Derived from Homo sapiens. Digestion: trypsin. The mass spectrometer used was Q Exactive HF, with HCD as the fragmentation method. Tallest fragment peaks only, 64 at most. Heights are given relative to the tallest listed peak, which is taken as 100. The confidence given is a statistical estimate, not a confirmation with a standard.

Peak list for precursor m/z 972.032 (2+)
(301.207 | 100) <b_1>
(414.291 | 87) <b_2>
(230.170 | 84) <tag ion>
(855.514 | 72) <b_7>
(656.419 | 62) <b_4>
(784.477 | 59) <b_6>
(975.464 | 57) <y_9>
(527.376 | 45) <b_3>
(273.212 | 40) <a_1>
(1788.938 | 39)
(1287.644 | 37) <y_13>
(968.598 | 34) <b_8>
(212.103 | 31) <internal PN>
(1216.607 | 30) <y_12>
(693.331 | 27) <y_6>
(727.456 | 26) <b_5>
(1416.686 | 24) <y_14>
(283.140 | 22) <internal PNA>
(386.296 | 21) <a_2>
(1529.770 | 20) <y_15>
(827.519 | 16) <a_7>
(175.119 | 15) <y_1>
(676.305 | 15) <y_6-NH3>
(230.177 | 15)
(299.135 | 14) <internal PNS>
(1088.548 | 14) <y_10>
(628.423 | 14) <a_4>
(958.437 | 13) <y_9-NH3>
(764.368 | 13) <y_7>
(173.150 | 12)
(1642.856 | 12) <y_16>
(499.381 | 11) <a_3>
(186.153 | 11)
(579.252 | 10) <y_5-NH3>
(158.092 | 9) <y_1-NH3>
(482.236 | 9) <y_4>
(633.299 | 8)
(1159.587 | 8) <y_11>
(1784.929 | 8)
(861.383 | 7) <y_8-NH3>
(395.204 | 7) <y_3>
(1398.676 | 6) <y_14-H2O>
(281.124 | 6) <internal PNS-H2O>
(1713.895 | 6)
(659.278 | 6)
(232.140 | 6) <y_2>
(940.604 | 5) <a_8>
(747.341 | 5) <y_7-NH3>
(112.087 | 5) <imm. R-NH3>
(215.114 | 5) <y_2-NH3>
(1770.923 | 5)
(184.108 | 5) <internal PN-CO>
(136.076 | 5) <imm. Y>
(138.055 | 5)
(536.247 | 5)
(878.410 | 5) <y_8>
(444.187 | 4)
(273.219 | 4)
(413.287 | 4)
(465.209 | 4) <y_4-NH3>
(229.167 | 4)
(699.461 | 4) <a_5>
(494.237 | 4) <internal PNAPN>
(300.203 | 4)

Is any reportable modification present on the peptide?
Yes, report a TMT 6/10/11-plex tag on the N-terminus.

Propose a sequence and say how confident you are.
[TMT6plex]-ALLEAGALPNAPNSYGR - 99%